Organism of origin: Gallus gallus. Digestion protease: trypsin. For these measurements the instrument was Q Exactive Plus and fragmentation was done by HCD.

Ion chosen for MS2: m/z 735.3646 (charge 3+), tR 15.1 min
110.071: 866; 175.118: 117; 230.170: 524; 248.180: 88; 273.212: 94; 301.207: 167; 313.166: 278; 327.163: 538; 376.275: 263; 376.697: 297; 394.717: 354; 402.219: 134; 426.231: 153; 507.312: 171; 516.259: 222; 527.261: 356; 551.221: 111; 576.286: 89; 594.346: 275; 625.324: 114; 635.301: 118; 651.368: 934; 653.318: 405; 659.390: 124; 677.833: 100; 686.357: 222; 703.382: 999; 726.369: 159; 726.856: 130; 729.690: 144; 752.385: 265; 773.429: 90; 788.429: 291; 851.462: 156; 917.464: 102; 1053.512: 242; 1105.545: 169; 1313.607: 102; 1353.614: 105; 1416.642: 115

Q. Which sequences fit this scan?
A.
- [TMT6plex]-GDNHVVSDFSEHGSMK[TMT6plex], probability 0.99

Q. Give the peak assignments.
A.
y1+: 376.275
y2+: 507.312
y3+: 594.346
y4+: 651.368
y5+: 788.429
y5++: 394.717
y6+: 917.464
y8++: 576.286
y10+: 1353.614
y11++: 726.856
b2+: 402.219
b3+: 516.259
b4+: 653.318
b4++: 327.163
b5+: 752.385
b5++: 376.697
b6+: 851.462
b6++: 426.231
b8+: 1053.512
b8++: 527.261
b11+: 1416.642
b4-H2O+: 635.301
a4+: 625.324
p-NH3+++: 729.690
immonium H: 110.071
intact tag: 230.170

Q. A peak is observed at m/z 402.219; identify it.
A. m/z 402.219 = b2+; the first 2 residues (GD), charge 1+.